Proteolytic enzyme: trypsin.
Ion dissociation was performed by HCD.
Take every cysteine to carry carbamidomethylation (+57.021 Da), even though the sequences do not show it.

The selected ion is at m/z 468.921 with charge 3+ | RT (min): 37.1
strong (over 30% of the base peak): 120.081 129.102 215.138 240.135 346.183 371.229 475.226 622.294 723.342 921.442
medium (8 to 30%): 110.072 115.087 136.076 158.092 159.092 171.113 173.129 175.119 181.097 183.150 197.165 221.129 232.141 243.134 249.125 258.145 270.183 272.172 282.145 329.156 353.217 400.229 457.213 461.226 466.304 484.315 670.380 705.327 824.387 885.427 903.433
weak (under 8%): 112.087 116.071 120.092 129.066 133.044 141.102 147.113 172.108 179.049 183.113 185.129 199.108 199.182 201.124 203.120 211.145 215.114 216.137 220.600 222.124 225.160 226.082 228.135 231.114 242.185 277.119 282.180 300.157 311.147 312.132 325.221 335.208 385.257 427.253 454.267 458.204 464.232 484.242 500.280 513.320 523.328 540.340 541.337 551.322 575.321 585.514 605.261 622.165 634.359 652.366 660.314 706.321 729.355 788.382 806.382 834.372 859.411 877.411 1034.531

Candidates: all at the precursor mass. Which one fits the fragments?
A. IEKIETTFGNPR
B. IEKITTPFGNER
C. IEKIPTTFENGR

Result: C, IEKIPTTFENGR.

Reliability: confident
Annotated peaks: 175.119 -> y(1) +R, 232.141 -> y(2) +G, 346.183 -> y(3) +N, 475.226 -> y(4) +E, 622.294 -> y(5) +F, 723.342 -> y(6) +T, 824.387 -> y(7) +T, 921.442 -> y(8) +P, 461.226 -> y(8)^2+, 1034.531 -> y(9) +I, 243.134 -> b(2) +IE, 371.229 -> b(3) +K, 484.315 -> b(4) +I, 158.092 -> y(1)-NH3, 215.114 -> y(2)-NH3, 329.156 -> y(3)-NH3, 457.213 -> y(4)-H2O, 458.204 -> y(4)-NH3, 705.327 -> y(6)-H2O, 706.321 -> y(6)-NH3, 806.382 -> y(7)-H2O, 903.433 -> y(8)-H2O, 353.217 -> b(3)-H2O, 466.304 -> b(4)-H2O, 282.180 -> b(5)-H2O^2+, 215.138 -> a(2), 171.113 -> int. PT-CO, 181.097 -> int. PT-H2O, 183.150 -> int. IP-CO, 199.108 -> int. PT, 211.145 -> int. IP, 221.129 -> int. TF-CO, 231.114 -> int. TF-H2O, 240.135 -> int. EK-H2O, 242.185 -> int. KI, 249.125 -> int. TF, 258.145 -> int. EK, 277.119 -> int. FE, 282.145 -> int. PTT-H2O, 300.157 -> int. PTT, 112.087 -> R-NH3 immonium, 120.081 -> F immonium